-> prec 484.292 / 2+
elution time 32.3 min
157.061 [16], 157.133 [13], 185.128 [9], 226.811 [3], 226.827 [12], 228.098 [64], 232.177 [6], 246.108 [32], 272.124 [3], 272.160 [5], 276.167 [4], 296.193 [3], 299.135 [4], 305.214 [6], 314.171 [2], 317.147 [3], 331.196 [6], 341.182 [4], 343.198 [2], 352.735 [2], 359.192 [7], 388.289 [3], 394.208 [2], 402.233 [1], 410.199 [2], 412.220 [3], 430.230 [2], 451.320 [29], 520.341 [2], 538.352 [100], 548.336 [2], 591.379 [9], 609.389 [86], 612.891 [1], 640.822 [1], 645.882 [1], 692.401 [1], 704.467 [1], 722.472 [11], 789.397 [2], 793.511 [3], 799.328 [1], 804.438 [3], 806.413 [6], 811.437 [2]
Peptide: SSALASK(+304.21) [0.99]
Modifications: a TMTpro tag on K7 | Monoisotopic mass: 966.5671 Da | Intensity explained: 86% | Source protein: Carbamoyl-phosphate synthase (carB, Q6MPJ5) | Location: 307-313 | Organism: Bdellovibrio bacteriovorus | Neutral mass: 966.569 Da
Marked peaks: b2-H2O at 157.06 | internal-AL-CO at 157.13 | internal-AL at 185.13 | b3-H2O at 228.10 | b3 at 246.11 | internal-SAL at 272.16 | intact tag at 305.21 | a4 at 331.20 | b4-H2O at 341.18 | internal-SALA at 343.20 | y4-H2O 2+ at 352.74 | b4 at 359.19 | a5 at 402.23 | b5-H2O at 412.22 | b5 at 430.23 | y1 at 451.32 | y2-H2O at 520.34 | y2 at 538.35 | y3-H2O at 591.38 | y3 at 609.39 | y4-H2O at 704.47 | y4 at 722.47 | y5 at 793.51

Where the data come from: The digest was prepared with trypsin. These spectra were measured on Orbitrap Fusion Lumos.